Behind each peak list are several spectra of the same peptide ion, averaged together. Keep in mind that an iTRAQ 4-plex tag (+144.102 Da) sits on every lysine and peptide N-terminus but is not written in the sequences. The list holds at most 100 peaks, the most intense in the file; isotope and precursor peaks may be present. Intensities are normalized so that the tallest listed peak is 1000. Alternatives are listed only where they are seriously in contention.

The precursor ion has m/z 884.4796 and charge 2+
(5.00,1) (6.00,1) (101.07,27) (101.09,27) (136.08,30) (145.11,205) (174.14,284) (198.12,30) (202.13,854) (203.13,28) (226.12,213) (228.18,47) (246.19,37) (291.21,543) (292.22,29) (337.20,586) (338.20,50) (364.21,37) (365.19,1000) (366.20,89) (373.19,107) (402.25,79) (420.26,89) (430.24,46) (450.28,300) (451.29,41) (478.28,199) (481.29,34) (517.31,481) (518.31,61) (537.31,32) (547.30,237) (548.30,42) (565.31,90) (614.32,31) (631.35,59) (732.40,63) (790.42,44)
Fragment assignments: 101.07 (immonium Q), 136.08 (immonium Y), 145.11 (whole tag), 174.14 (a1), 198.12 (int. PQ-CO), 202.13 (b1), 203.13 (b1 isotope), 226.12 (int. PQ), 291.21 (y1), 292.22 (y1 isotope), 337.20 (a2), 338.20 (a2 isotope), 365.19 (b2), 366.20 (b2 isotope), 373.19 (int. PQF), 402.25 (y2-H2O), 420.26 (y2), 450.28 (a3), 451.29 (a3 isotope), 478.28 (b3), 517.31 (y3), 518.31 (y3 isotope), 537.31 (a4), 547.30 (b4-H2O), 548.30 (b4-H2O isotope), 565.31 (b4), 614.32 (y4-NH3), 631.35 (y4), 732.40 (y5), 790.42 (b6)
Call: GYISPQFVTNPEK
Reliability: 99%
Modifications: only the fixed ones; Calculated monoisotopic mass: 1766.9447 Da; From protein: Chaperonin 60 subunit alpha 1, chloroplastic (CPN60A1, P21238); Residues: 242-254; Residues whose order the peaks leave open: P5-Q6, F7-V8

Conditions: The sample was prepared from Arabidopsis thaliana. For these spectra the fragmentation method was HCD.